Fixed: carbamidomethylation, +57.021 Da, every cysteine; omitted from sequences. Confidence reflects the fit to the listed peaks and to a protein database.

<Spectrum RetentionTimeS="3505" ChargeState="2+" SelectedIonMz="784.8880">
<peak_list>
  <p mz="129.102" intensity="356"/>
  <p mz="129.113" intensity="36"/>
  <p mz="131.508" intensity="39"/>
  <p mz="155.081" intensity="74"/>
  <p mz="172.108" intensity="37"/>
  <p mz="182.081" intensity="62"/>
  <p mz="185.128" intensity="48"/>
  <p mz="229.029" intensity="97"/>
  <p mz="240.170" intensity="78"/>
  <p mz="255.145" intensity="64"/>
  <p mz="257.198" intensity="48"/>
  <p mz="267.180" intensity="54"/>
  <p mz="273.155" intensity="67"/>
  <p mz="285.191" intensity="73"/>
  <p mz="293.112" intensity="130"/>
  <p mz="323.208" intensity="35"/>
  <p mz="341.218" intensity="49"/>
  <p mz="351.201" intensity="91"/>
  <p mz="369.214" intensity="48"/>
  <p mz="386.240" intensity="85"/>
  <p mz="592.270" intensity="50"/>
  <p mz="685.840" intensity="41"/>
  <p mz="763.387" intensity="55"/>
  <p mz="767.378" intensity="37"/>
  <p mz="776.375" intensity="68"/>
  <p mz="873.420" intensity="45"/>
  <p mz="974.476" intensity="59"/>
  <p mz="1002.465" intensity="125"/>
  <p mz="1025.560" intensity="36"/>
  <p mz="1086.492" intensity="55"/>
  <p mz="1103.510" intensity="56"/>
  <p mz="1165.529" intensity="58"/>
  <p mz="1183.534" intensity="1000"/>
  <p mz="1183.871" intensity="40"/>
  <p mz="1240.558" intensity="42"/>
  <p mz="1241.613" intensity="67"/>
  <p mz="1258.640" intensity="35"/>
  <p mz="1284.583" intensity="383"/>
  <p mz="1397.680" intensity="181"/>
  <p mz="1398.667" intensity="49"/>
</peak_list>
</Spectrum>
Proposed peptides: {"[Carbamyl]-KITPGARGAFSEEY": 0.40}
Observed mass: 1567.761 Da
Peak identities:
ion	m/z
y(1)	182.081
y(10)	1086.492
y(11)	1183.534
y(11)++	592.270
y(12)	1284.583
y(13)	1397.680
b(1)	172.108
b(2)	285.191
b(3)	386.240
b(12)	1258.640
y(2)-H2O	293.112
y(11)-H2O	1165.529
b(2)-H2O	267.180
b(3)-NH3	369.214
b(10)-NH3	1025.560
b(12)-NH3	1241.613
b(13)-NH3++	685.840
a(2)	257.198
precursor-NH3++	776.375
int(PG)	155.081
Imm-R	129.113

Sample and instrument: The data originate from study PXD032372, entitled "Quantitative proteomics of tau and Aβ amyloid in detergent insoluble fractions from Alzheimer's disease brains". Organism(s): Homo sapiens. The sample was digested using Lys-N. MS/MS on Orbitrap Eclipse, fragmentation by HCD.